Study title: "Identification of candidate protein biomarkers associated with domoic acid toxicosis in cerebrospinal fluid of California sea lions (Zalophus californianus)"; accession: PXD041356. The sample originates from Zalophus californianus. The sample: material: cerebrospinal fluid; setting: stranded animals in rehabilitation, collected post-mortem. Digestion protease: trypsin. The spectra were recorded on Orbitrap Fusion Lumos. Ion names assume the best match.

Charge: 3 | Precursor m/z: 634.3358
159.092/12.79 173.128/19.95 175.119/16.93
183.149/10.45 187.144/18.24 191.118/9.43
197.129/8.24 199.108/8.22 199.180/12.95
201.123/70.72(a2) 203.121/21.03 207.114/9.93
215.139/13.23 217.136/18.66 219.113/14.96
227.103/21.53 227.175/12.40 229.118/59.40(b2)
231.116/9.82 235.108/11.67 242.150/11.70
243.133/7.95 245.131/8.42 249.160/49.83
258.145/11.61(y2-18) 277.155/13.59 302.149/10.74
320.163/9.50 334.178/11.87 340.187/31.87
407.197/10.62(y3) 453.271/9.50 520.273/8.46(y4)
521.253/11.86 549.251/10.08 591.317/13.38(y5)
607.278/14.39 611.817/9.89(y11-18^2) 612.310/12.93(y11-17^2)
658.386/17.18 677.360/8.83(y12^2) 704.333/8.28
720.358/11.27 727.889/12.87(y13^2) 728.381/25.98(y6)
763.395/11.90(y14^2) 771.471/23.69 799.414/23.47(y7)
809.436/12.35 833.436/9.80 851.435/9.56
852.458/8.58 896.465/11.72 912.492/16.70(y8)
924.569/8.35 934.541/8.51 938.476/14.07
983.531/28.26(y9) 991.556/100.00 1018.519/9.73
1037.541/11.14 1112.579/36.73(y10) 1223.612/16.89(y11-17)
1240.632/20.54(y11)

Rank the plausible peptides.
VEFATLQEALAHALMEK, 99%

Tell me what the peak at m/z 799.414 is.
The peak at m/z 799.414 is y7: the last 7 residues (AHALMEK), charge 1+.

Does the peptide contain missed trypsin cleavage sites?
Count: 0.